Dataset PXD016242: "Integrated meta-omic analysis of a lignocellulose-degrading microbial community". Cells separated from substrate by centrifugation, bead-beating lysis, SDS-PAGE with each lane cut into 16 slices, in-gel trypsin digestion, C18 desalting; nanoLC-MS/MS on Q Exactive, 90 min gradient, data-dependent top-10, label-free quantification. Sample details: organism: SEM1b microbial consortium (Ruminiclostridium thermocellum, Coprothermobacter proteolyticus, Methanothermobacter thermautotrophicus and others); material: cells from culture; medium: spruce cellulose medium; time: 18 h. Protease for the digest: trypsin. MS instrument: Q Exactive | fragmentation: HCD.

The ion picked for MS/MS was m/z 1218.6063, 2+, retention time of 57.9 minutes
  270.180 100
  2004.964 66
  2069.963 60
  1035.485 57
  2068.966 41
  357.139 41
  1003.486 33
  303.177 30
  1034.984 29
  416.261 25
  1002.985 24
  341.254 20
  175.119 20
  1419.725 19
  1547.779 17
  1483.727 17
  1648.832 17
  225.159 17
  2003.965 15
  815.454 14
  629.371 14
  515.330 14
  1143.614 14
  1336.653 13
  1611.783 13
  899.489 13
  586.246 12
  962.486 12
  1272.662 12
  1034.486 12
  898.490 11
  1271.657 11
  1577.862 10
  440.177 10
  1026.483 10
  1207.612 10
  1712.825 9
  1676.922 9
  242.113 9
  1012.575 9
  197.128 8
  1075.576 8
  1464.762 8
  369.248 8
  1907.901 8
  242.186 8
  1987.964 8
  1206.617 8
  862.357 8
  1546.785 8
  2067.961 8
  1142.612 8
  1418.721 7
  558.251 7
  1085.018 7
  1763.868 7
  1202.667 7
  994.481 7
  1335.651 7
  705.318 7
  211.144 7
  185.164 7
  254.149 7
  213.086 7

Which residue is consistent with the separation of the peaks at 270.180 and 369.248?
The distance between the peaks is 99.068, which fits the residue mass of valine (V), 99.068.

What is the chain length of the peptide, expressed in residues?
A total of 23 residues.

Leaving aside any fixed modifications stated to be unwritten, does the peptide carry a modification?
Yes, it bears oxidation on M16.

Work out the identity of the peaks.
  175.119 y1
  303.177 y3
  416.261 y4
  515.330 y5
  629.371 y6
  815.454 y7
  962.486 y8
  1075.576 y9
  1206.617 y10
  1335.651 y11
  2067.961 y19
  1034.486 y19^2
  270.180 b3
  369.248 b4
  898.490 y8-CH4SO
  1142.612 y10-CH4SO
  1271.657 y11-CH4SO
  1418.721 y12-CH4SO
  1546.785 y14-CH4SO
  2003.965 y19-CH4SO
  242.186 a3
  341.254 a4
  242.113 PGS internal
  254.149 VPG internal
  357.139 PGSD internal
  1207.612 y10 M+1
  1272.662 y11-CH4SO M+1

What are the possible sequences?
VGIVPGSDTGAFEMLM[Oxidation]WNVLGAR, probability 0.99

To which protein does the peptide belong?
phosphoserine transaminase (Cthe_0295, A3DC54, Acetivibrio thermocellus), residues 65 to 87.